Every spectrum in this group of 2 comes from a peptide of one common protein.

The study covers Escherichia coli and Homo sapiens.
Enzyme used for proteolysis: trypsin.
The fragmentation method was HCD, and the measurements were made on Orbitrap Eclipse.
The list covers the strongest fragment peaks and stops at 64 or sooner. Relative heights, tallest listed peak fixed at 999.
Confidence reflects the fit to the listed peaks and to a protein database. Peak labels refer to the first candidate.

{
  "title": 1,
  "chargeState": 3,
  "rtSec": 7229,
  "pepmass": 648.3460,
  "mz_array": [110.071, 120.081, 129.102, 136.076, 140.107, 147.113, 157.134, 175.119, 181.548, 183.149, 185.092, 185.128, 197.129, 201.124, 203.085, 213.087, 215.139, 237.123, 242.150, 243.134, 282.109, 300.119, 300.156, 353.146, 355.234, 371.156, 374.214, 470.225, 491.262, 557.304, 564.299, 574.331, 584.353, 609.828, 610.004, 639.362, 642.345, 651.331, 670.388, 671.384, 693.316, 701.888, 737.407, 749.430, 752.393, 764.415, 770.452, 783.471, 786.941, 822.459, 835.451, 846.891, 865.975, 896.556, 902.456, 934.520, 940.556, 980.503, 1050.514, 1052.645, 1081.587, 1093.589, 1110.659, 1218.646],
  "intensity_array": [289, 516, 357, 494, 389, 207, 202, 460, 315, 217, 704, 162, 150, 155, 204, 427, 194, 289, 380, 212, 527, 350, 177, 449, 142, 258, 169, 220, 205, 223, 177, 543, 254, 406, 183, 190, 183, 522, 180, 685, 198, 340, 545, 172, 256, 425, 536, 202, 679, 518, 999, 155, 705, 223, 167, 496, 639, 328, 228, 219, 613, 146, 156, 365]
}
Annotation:
835.45,y(8)
865.98,y(16)(2+)
185.09,a(2)
786.94,y(14)(2+)
1081.59,y(10)
737.41,y(13)(2+)
282.11,b(3)-H2O
651.33,y(6)
822.46,y(15)(2+)
120.08,F immonium
934.52,y(9)
353.15,b(4)-H2O
213.09,b(2)
764.42,y(7)
609.83,y(11)(2+)
242.15,internal-AVA
1218.65,y(11)
129.10,y(1)-H2O
300.12,b(3)
701.89,y(12)(2+)
110.07,H immonium
371.16,b(4)
470.23,b(5)
147.11,y(1)
157.13,internal-AL-CO
610.00,y(17)(3+)
642.35,parent-H2O(3+)
564.30,y(5)
185.13,internal-AL
201.12,internal-LS
355.23,internal-VAK(prop)
Assignment: DPSAVAK(prop)HFVALSTNTTK - 90%

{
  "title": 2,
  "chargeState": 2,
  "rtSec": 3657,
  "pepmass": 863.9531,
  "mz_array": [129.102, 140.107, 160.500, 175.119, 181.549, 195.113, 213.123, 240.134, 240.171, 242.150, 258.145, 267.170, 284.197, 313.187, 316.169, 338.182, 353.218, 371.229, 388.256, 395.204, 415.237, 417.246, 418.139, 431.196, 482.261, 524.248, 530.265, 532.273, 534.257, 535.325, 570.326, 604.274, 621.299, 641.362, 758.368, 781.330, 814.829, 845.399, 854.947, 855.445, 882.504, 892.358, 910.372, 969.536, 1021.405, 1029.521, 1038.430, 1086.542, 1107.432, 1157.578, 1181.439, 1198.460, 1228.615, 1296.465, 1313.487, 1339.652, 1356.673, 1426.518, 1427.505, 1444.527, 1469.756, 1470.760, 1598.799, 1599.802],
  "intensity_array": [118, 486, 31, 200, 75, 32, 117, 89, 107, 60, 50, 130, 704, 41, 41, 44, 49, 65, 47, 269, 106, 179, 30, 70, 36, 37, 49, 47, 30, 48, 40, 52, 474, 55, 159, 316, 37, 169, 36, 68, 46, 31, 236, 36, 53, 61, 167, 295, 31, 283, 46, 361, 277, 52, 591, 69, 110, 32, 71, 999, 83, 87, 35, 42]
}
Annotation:
1086.54,y(9)
1157.58,y(10)
1228.62,y(11)
175.12,y(1)
417.25,y(3)
845.40,y(7)
758.37,y(6)
1356.67,y(12)
240.13,b(2)-H2O
1470.76,y(13)+i
1469.76,y(13)
1339.65,y(12)-NH3
855.45,parent-NH3(2+)
371.23,b(3)
1029.52,y(8)
641.36,b(6)
258.15,b(2)
353.22,b(3)-H2O
532.27,y(4)
882.50,b(8)
1599.80,y(14)+i
313.19,internal-LQA
570.33,b(5)
854.95,parent-H2O(2+)
969.54,b(9)
482.26,b(4)-NH3
1598.80,y(14)
Assignment: KELQAAGK(prop)SPEDLER - 90%

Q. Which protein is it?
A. Glucose-6-phosphate isomerase (GPI, P06744, Homo sapiens).

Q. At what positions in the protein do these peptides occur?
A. DPSAVAKHFVALSTNTTK (235-252), KELQAAGKSPEDLER (447-461).

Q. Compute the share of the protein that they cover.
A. Coverage 6% (33/558 residues).